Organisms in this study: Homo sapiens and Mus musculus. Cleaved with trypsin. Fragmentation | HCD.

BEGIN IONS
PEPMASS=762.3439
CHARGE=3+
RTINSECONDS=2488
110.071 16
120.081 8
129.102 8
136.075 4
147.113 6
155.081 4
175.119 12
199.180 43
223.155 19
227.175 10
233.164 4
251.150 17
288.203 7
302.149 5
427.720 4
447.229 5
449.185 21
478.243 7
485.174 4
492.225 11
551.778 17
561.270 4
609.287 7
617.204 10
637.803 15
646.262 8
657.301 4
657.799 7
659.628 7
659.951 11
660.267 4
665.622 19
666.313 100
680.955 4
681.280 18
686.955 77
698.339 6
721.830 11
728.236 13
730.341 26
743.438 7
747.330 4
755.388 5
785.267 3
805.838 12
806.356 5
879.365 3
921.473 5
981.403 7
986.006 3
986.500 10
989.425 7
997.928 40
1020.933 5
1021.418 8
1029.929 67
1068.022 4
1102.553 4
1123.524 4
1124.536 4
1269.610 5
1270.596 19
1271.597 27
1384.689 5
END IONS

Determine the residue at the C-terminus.
Arginine (R)

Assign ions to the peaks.
mz,ion
666.31,y13++
686.96,y19+++
1029.93,y19++
199.18,a2+
997.93,y19-CH4SO++
730.34,y14++
449.19,PGFM(+15.99) internal
551.78,y10++
110.07,immonium H
637.80,y12++
728.24,PGFM(+15.99)C(+47.98)Q internal
805.84,y15++
175.12,y1+
721.83,y14-NH3++
227.18,b2+
1021.42,y19-NH3++
120.08,immonium F
478.24,y9++
609.29,y11++
981.40,y18++
657.80,y13-NH3++
698.34,y7+
302.15,PGF internal
447.23,y5+
561.27,y6+
155.08,PG internal
657.30,y13-H2O++
427.72,y8++
1102.55,y10+
879.37,y16++

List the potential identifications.
1. IIPGFM(+15.99)C(+47.98)QGGDFTRHNGTGGR (prob. 90%)